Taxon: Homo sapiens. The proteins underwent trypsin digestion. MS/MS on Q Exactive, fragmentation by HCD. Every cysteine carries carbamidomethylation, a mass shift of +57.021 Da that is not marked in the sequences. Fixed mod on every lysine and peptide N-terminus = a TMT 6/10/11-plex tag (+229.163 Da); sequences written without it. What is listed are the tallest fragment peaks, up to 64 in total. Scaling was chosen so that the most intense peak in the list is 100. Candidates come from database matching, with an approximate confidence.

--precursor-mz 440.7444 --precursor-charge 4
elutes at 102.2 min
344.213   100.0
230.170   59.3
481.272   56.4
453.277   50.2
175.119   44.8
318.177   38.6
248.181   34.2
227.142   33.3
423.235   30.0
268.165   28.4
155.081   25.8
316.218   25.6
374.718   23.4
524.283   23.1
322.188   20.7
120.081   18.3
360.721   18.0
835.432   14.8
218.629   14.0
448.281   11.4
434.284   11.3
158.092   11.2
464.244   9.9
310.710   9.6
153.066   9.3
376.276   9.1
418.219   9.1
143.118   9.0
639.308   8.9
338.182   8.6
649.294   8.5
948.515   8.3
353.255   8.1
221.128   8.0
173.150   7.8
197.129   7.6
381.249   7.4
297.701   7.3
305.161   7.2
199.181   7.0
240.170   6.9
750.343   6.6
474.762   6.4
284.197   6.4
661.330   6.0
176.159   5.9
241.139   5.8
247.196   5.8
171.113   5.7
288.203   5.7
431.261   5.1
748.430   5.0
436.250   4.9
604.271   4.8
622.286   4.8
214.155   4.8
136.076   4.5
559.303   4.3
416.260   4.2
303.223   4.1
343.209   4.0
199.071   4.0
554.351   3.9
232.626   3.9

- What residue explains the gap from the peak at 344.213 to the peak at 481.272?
  It works out to 137.059, which fits histidine (H) (residue mass 137.059).

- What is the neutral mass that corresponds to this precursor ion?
  By the relation M = (m/z − 1.00728) × 4, M is 1758.948 Da.

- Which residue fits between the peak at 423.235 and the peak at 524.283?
  The difference is 101.048, which corresponds to threonine (T), residue mass 101.048.

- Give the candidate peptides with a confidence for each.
  NHPGLLLM(ox)DTTFR
Match confidence: 90%

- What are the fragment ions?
  120.081 [Imm-F], 143.118 [internal GL-CO], 155.081 [internal PG], 158.092 [y1-NH3], 171.113 [internal GL], 175.119 [y1], 230.170 [tag ion], 232.626 [b2-NH3(2+)], 241.139 [b2(2+)], 268.165 [internal PGL], 284.197 [internal GLL], 305.161 [y2-NH3], 316.218 [a1], 318.177 [b4(2+)], 322.188 [y2], 344.213 [b1], 374.718 [b5(2+)], 381.249 [internal PGLL], 423.235 [y3], 431.261 [b6(2+)], 453.277 [a2], 464.244 [b2-NH3], 481.272 [b2], 524.283 [y4], 622.286 [y5-NH3], 639.308 [y5], 748.430 [b5], 835.432 [y7-CH4SO], 948.515 [y8-CH4SO]

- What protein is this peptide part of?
  Pyruvate carboxylase, mitochondrial (PC, P11498), residues 559 to 571.

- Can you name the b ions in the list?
  b1, b2, b4, b5 and b6.

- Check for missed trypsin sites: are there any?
  No missed cleavages.